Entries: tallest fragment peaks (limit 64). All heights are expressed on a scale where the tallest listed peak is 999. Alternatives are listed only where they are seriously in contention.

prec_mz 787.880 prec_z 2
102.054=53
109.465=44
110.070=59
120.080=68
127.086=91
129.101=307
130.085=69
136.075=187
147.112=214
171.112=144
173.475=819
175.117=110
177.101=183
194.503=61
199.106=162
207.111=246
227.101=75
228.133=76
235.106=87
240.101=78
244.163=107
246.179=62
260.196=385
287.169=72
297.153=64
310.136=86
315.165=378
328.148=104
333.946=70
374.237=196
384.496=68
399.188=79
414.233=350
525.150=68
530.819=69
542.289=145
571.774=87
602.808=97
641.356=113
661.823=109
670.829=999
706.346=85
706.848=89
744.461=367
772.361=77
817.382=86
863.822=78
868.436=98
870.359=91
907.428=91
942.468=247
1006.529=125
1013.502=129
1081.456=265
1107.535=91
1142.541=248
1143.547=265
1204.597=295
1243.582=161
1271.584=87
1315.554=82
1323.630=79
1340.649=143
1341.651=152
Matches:
  YAPTEAGLHEMDIK (0.99)
Mods: none
Share of listed intensity explained: 47%
Bonds covered: 9 of 13
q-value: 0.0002
Measured neutral mass: 1573.745 Da
Order not shown by the fragments: G7-L8, H9-D12
Peaks accounted for:
102.054=53 "imm. E"
109.465=44 "?"
110.070=59 "imm. H"
120.080=68 "?"
127.086=91 "?"
129.101=307 "y1-18"
130.085=69 "y1-17"
136.075=187 "imm. Y"
147.112=214 "y1"
171.112=144 "?"
173.475=819 "?"
175.117=110 "?"
177.101=183 "?"
194.503=61 "?"
199.106=162 "?"
207.111=246 "a2"
227.101=75 "?"
228.133=76 "?"
235.106=87 "b2"
240.101=78 "?"
244.163=107 "?"
246.179=62 "?"
260.196=385 "y2"
287.169=72 "?"
297.153=64 "?"
310.136=86 "internal PTE-18"
315.165=378 "?"
328.148=104 "internal PTE"
333.946=70 "?"
374.237=196 "?"
384.496=68 "?"
399.188=79 "internal APTE"
414.233=350 "?"
525.150=68 "?"
530.819=69 "?"
542.289=145 "?"
571.774=87 "y10^2"
602.808=97 "?"
641.356=113 "?"
661.823=109 "y12-18^2"
670.829=999 "y12^2"
706.346=85 "y13^2"
706.848=89 "y13^2 iso1"
744.461=367 "?"
772.361=77 "y6"
817.382=86 "?"
863.822=78 "?"
868.436=98 "?"
870.359=91 "?"
907.428=91 "?"
942.468=247 "y8"
1006.529=125 "?"
1013.502=129 "y9"
1081.456=265 "?"
1107.535=91 "?"
1142.541=248 "y10"
1143.547=265 "y10 iso1"
1204.597=295 "?"
1243.582=161 "y11"
1271.584=87 "?"
1315.554=82 "b12"
1323.630=79 "y12-17"
1340.649=143 "y12"
1341.651=152 "y12 iso1"

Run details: Species of origin: Labeo rohita. The protease used was trypsin. Which instrument and fragmentation? Orbitrap Fusion and HCD.